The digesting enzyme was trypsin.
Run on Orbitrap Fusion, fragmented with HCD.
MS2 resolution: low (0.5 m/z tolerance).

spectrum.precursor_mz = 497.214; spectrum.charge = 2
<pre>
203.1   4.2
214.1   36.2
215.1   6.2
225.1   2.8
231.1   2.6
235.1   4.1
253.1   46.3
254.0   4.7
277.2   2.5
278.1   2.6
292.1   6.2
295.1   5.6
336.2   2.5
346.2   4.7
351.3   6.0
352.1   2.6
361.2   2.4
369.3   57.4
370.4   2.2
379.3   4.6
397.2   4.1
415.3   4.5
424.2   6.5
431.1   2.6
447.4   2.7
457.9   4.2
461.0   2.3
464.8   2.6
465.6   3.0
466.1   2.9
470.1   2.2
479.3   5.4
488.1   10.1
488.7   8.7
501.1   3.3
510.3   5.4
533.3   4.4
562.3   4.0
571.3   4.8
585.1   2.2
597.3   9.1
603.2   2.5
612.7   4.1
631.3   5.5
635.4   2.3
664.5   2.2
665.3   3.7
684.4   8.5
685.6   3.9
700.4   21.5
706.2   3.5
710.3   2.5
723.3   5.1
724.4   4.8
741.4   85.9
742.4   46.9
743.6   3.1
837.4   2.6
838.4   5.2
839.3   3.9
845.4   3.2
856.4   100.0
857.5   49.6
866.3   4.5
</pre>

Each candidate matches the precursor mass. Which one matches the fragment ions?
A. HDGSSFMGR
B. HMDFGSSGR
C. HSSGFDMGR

Choose A, HDGSSFMGR.

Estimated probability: 99%
Ion assignments:
- a2, 225.1
- b2-H2O, 235.1
- b2, 253.1
- b3-H2O, 292.1
- y3-NH3, 346.2
- b4-H2O, 379.3
- b4, 397.2
- precursor-H2O(2+), 488.1
- y4, 510.3
- y5, 597.3
- b6, 631.3
- y6, 684.4
- y6 M+1, 685.6
- y7, 741.4
- y7 M+1, 742.4
- y8-H2O, 838.4
- y8, 856.4
- y8 M+1, 857.5